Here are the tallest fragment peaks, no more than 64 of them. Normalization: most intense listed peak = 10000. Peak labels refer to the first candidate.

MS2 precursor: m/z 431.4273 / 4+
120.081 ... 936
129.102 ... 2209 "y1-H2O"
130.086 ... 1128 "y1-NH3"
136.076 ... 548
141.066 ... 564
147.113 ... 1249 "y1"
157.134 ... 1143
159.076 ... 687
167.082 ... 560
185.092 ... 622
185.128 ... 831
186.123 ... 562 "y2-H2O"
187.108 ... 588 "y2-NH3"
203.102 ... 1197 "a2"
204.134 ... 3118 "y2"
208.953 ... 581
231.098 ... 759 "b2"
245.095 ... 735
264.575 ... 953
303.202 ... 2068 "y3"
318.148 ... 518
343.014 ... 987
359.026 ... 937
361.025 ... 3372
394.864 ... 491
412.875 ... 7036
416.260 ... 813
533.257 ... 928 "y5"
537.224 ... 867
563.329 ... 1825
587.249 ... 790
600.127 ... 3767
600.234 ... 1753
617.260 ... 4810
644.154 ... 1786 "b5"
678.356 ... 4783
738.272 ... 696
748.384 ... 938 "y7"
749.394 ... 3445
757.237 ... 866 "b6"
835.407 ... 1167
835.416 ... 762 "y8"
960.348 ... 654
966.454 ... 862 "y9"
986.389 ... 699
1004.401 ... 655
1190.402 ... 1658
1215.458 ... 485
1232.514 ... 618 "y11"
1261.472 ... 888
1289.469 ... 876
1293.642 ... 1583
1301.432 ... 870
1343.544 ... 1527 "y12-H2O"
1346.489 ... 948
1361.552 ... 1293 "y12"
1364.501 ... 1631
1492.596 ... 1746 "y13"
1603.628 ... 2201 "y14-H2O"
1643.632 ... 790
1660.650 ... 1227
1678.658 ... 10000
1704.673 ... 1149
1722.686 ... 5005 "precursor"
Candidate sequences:
- TEMEDLMSSKDDVGK + a calcium ion in place of two protons (+37.947 Da) (site open), high, 90%
From protein: Myosin-9 (MYH9, P35579)
Protein positions: 1504-1518
Taxon: Homo sapiens

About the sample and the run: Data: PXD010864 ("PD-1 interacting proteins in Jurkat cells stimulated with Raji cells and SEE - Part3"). The sample derives from Homo sapiens. Experimental condition: strain: Jurkat T cells with Raji B cells; material: cell lysate; extract: Strep-Tactin affinity purification of PD-1 complexes. The digesting enzyme was trypsin. Spectrometer: Orbitrap Fusion Lumos. The software merged each recognised isotope cluster into one peak at charge 1.